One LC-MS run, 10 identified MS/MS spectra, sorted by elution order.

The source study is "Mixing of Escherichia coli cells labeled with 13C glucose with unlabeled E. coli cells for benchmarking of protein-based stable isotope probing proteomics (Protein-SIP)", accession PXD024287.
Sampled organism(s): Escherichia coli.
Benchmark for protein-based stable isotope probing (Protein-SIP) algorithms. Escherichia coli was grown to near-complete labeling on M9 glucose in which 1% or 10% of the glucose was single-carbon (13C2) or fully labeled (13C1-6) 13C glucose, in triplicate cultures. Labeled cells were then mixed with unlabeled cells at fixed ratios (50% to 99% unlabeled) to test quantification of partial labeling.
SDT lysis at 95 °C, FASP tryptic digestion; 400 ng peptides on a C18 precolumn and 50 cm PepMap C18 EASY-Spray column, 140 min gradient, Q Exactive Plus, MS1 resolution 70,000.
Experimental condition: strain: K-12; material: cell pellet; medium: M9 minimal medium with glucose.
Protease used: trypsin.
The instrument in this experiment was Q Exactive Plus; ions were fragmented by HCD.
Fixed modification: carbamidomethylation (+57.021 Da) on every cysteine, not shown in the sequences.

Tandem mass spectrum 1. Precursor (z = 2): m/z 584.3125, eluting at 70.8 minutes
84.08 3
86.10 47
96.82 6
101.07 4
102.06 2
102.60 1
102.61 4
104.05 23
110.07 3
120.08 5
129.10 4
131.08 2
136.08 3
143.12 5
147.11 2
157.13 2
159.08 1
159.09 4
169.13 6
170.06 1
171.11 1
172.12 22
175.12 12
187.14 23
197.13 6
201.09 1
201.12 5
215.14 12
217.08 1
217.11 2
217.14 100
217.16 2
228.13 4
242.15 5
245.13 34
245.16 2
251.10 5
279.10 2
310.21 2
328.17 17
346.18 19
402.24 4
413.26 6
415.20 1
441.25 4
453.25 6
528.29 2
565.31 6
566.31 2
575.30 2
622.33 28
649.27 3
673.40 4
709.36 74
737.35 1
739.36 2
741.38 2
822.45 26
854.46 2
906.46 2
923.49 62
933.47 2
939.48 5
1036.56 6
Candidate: MLTLSGYQVR
Estimated probability: 99%
Fragment matches: 86.10 = L/I immonium; 101.07 = Q immonium; 104.05 = M immonium; 136.08 = Y immonium; 175.12 = y1; 187.14 = internal-LT-CO; 197.13 = internal-LT-H2O; 201.12 = internal-LS; 215.14 = internal-LT; 217.14 = a2; 228.13 = internal-QV; 245.13 = b2; 328.17 = b3-H2O; 346.18 = b3; 402.24 = y3; 441.25 = b4-H2O; 453.25 = y8-H2O 2+; 528.29 = b5-H2O; 565.31 = y4; 575.30 = parent-H2O 2+; 622.33 = y5; 709.36 = y6; 822.45 = y7; 923.49 = y8

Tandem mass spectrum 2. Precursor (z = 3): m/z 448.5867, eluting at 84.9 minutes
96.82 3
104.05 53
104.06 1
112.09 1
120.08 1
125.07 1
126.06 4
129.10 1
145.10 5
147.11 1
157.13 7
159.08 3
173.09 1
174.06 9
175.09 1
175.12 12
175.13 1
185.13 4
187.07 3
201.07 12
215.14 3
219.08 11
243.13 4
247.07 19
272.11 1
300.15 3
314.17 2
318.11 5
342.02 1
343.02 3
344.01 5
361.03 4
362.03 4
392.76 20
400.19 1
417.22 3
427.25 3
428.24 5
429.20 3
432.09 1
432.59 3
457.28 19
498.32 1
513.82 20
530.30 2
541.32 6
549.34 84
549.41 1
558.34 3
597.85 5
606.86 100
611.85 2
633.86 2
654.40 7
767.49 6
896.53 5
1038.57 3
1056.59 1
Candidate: MDALELLINRR
Estimated probability: 99%
Fragment matches: 104.05 = M immonium; 112.09 = R-NH3 immonium; 157.13 = internal-AL-CO; 159.08 = internal-DA-CO; 175.12 = y1; 185.13 = internal-AL; 187.07 = internal-DA; 215.14 = internal-LE-CO; 219.08 = a2; 243.13 = internal-LE; 247.07 = b2; 300.15 = internal-DAL; 314.17 = internal-ALE; 318.11 = b3; 392.76 = y6 2+; 427.25 = y3-H2O; 428.24 = y3-NH3; 429.20 = internal-DALE; 457.28 = y7 2+; 513.82 = y8 2+; 541.32 = y4-NH3; 549.34 = y9 2+; 558.34 = y4; 597.85 = y10-H2O 2+; 606.86 = y10 2+; 654.40 = y5-NH3; 767.49 = y6-NH3; 896.53 = y7-NH3

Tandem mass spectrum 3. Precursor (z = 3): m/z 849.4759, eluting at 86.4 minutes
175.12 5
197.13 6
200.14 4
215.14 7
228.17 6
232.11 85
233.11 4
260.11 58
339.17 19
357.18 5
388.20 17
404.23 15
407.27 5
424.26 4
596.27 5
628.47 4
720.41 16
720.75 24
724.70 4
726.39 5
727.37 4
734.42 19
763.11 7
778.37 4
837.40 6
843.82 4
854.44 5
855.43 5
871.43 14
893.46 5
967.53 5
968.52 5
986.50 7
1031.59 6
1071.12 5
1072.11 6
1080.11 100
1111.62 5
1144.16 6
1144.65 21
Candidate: CVKPPIVIGDISRPAPITVEWAK
Estimated probability: 90%
Fragment matches: 197.13 = internal-IT-H2O; 200.14 = y2-H2O; 215.14 = internal-IT; 228.17 = internal-VK; 232.11 = a2; 260.11 = b2; 388.20 = b3; 404.23 = y3; 407.27 = internal-PPIV; 720.41 = y20 3+; 720.75 = y20 3+ M+1; 734.42 = y13 2+; 763.11 = y21 3+; 1031.59 = y19 2+; 1072.11 = b20 2+; 1080.11 = y20 2+; 1111.62 = y10; 1144.16 = y21 2+

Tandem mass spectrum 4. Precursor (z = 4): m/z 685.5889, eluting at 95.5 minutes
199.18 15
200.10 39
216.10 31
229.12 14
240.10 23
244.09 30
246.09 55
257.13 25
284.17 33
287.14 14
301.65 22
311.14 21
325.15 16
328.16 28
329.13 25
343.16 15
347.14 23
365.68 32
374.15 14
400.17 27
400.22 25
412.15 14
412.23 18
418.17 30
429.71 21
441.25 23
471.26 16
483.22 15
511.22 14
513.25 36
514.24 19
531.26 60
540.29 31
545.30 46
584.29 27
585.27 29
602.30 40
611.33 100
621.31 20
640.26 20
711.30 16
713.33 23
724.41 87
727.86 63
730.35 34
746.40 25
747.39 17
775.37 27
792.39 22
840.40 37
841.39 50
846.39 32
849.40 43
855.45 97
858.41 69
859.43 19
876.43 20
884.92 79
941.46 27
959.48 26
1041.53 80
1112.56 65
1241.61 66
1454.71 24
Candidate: MNTALAQQIANEGGVEAWMIAQQHK
Estimated probability: 99%
Fragment matches: 200.10 = internal-AQ; 216.10 = internal-NT; 229.12 = internal-VE; 244.09 = internal-NE; 246.09 = b2; 257.13 = internal-QQ; 284.17 = y2; 287.14 = internal-NTA; 328.16 = internal-AQQ; 329.13 = b3-H2O; 343.16 = internal-EGGV; 347.14 = b3; 400.17 = b4-H2O; 400.22 = internal-NTAL; 412.23 = y3; 418.17 = b4; 441.25 = internal-LAQQ; 513.25 = b5-H2O; 514.24 = b5-NH3; 531.26 = b5; 540.29 = y4; 584.29 = b6-H2O; 585.27 = b6-NH3; 602.30 = b6; 611.33 = y5; 621.31 = y10 2+; 713.33 = b7-NH3; 724.41 = y6; 727.86 = y13 2+; 730.35 = b7; 792.39 = y14 2+; 840.40 = b8-H2O; 841.39 = b8-NH3; 849.40 = y15 2+; 855.45 = y7; 858.41 = b8; 884.92 = y16 2+; 941.46 = y17 2+; 1041.53 = y8; 1112.56 = y9; 1241.61 = y10; 1454.71 = y13
Apparently also in the isolation window: NMQPGETLLIIADDPATTR (3+, m/z 686.02): 374.15 = b3; 545.30 = y5; 846.39 = y8; 959.48 = y9

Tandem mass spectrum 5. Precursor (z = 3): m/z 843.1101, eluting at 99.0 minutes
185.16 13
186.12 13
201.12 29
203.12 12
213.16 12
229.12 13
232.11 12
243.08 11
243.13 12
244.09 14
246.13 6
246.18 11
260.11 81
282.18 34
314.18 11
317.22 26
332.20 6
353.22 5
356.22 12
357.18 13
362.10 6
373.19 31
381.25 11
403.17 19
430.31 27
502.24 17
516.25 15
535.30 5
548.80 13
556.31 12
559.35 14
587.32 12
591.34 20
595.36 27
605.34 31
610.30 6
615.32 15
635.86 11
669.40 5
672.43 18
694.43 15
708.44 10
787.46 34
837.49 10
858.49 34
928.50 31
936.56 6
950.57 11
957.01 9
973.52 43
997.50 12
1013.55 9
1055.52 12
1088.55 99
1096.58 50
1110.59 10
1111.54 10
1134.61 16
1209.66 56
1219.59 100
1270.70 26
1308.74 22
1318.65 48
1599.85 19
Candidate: VCLELGGKAPAIVMDDADLELAVK
Estimated probability: 99%
Fragment matches: 185.16 = internal-IV-CO; 186.12 = internal-GK; 201.12 = internal-DL-CO; 213.16 = internal-IV; 229.12 = internal-DL; 232.11 = a2; 243.13 = internal-LE; 246.18 = y2; 260.11 = b2; 282.18 = internal-PAI; 314.18 = internal-GGKA; 317.22 = y3; 353.22 = internal-APAI; 357.18 = internal-ELGG; 362.10 = internal-MDD; 373.19 = b3; 381.25 = internal-PAIV; 403.17 = internal-CLE; 430.31 = y4; 502.24 = b4; 516.25 = internal-CLEL; 548.80 = b11 2+; 559.35 = y5; 587.32 = a5; 605.34 = b12 2+; 610.30 = y11 2+; 615.32 = b5; 672.43 = y6; 787.46 = y7; 858.49 = y8; 928.50 = b9; 957.01 = y19 2+; 973.52 = y9; 1013.55 = y20 2+; 1088.55 = y10; 1096.58 = b11; 1134.61 = y22 2+; 1209.66 = b12; 1219.59 = y11; 1308.74 = b13; 1318.65 = y12; 1599.85 = y15

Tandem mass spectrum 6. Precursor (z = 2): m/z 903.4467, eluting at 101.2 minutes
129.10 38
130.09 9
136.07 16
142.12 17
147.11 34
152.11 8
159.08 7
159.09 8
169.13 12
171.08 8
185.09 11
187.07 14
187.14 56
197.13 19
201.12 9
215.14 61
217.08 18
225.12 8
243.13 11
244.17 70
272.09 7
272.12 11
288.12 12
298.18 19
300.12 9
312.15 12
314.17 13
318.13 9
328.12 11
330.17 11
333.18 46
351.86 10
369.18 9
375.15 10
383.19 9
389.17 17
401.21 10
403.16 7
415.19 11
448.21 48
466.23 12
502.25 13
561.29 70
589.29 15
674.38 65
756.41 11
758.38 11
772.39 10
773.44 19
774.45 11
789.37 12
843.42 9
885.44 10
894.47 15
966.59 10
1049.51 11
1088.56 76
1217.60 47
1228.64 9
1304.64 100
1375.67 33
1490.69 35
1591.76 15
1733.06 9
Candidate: LTTDASEWEVLLDGEK
Estimated probability: 99%
Fragment matches: 129.10 = y1-H2O; 130.09 = y1-NH3; 147.11 = y1; 159.08 = internal-AS; 159.09 = W immonium; 187.07 = internal-DA; 187.14 = a2; 197.13 = b2-H2O; 215.14 = b2; 217.08 = internal-TD; 288.12 = internal-TDA; 298.18 = b3-H2O; 300.12 = internal-TTD-H2O; 318.13 = internal-TTD; 333.18 = y3; 375.15 = internal-TDAS; 389.17 = internal-TTDA; 403.16 = internal-SEW; 448.21 = y4; 502.25 = b5; 561.29 = y5; 589.29 = b6; 674.38 = y6; 756.41 = y7-NH3; 773.44 = y7; 1088.56 = y9; 1217.60 = y10; 1304.64 = y11; 1375.67 = y12; 1490.69 = y13; 1591.76 = y14

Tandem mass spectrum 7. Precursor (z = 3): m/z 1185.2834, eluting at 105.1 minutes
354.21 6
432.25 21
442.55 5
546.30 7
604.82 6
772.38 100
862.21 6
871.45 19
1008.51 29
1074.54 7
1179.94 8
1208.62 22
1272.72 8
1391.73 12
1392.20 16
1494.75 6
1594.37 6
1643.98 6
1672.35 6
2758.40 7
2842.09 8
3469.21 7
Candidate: LPLGNATQVQHLSDLLNMSDVVSLHVPENPSTK
Estimated probability: 90%
Fragment matches: 432.25 = y4; 546.30 = y5; 604.82 = y11 2+; 772.38 = y7; 871.45 = y8; 1008.51 = y9; 1074.54 = b20 2+; 1208.62 = y11; 1272.72 = b12; 1391.73 = b26 2+; 1494.75 = y27 2+; 1672.35 = y31 2+

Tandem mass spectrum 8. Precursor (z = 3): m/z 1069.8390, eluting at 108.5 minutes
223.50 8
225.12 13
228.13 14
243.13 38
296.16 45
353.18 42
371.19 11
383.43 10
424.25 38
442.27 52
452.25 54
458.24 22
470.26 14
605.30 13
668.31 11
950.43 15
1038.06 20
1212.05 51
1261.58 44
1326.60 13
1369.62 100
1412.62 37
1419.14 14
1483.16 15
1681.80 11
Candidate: ELAGVSEVSFTEFAAEKGYELEESFPADR
Estimated probability: 90%
Fragment matches: 225.12 = b2-H2O; 228.13 = internal-AGV; 243.13 = b2; 296.16 = b3-H2O; 353.18 = b4-H2O; 371.19 = b4; 442.27 = a5; 452.25 = b5-H2O; 458.24 = y4; 470.26 = b5; 605.30 = y5; 668.31 = b7-H2O; 950.43 = y8; 1212.05 = y21 2+; 1261.58 = y22 2+; 1369.62 = y24 2+; 1412.62 = y12; 1419.14 = y25 2+; 1483.16 = y27 2+

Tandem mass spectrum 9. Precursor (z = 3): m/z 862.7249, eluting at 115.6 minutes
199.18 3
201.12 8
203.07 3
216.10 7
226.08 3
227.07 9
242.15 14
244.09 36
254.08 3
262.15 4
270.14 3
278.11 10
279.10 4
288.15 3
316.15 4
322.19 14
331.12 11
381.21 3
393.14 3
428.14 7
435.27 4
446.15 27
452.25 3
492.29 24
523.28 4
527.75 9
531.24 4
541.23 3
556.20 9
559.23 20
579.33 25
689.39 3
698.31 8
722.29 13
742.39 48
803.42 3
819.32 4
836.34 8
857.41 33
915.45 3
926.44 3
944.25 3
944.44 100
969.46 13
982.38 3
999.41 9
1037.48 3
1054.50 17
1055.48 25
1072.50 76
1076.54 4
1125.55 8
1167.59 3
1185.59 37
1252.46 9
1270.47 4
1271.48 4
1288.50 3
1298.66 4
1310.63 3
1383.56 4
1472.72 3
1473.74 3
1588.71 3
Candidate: DQSDIYNYDSSLLQSDYSGLFR
Estimated probability: 99%
Fragment matches: 201.12 = internal-SL; 203.07 = internal-SD; 216.10 = a2; 226.08 = b2-H2O; 227.07 = b2-NH3; 242.15 = internal-LQ; 244.09 = b2; 270.14 = internal-SSL-H2O; 278.11 = internal-YN; 279.10 = internal-YD; 288.15 = internal-SSL; 316.15 = internal-SDI; 322.19 = y2; 331.12 = b3; 393.14 = internal-NYD; 428.14 = b4-H2O; 435.27 = y3; 446.15 = b4; 492.29 = y4; 527.75 = y9-H2O 2+; 531.24 = a5; 541.23 = b5-H2O; 556.20 = internal-YNYD; 559.23 = b5; 579.33 = y5; 722.29 = b6; 742.39 = y6; 836.34 = b7; 857.41 = y7; 926.44 = y8-H2O; 944.44 = y8; 982.38 = b8-NH3; 999.41 = b8; 1054.50 = y9-H2O; 1055.48 = y9-NH3; 1072.50 = y9; 1167.59 = y10-H2O; 1185.59 = y10; 1270.47 = b11-H2O; 1271.48 = b11-NH3; 1288.50 = b11; 1298.66 = y11; 1383.56 = b12-H2O; 1472.72 = y13; 1473.74 = y13 M+1

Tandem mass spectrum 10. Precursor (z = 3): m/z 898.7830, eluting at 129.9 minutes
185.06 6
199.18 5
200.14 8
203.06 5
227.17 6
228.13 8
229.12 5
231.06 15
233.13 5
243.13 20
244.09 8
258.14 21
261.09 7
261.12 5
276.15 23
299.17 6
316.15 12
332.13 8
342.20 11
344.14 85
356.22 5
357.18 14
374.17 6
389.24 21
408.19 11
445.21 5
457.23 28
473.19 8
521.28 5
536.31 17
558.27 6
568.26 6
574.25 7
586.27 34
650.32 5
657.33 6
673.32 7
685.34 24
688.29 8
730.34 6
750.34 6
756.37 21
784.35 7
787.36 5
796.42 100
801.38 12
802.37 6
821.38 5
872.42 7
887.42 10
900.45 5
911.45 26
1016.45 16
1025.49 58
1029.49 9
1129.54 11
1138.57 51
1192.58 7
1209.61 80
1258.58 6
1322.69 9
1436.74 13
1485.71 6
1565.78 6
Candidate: DDLLEVAMELENIALNDPYFIEK
Estimated probability: 99%
Fragment matches: 199.18 = internal-LL-CO; 200.14 = internal-NI-CO; 203.06 = a2; 227.17 = internal-LL; 228.13 = internal-NI; 229.12 = internal-DL; 231.06 = b2; 233.13 = internal-PY-CO; 243.13 = internal-LE; 244.09 = internal-EN; 258.14 = y2-H2O; 261.09 = internal-ME; 261.12 = internal-PY; 276.15 = y2; 299.17 = internal-NIA; 316.15 = a3; 332.13 = internal-AME; 342.20 = internal-DLL; 344.14 = b3; 356.22 = internal-LLE; 357.18 = internal-LEN; 374.17 = internal-MEL; 389.24 = y3; 408.19 = internal-PYF; 445.21 = internal-AMEL; 457.23 = b4; 521.28 = internal-PYFI; 536.31 = y4; 558.27 = a5; 568.26 = b5-H2O; 586.27 = b5; 650.32 = internal-PYFIE; 685.34 = b6; 756.37 = b7; 796.42 = y6; 887.42 = b8; 911.45 = y7; 1016.45 = b9; 1025.49 = y8; 1129.54 = b10; 1138.57 = y9; 1192.58 = y10-NH3; 1209.61 = y10; 1258.58 = b11; 1322.69 = y11; 1436.74 = y12; 1485.71 = b13; 1565.78 = y13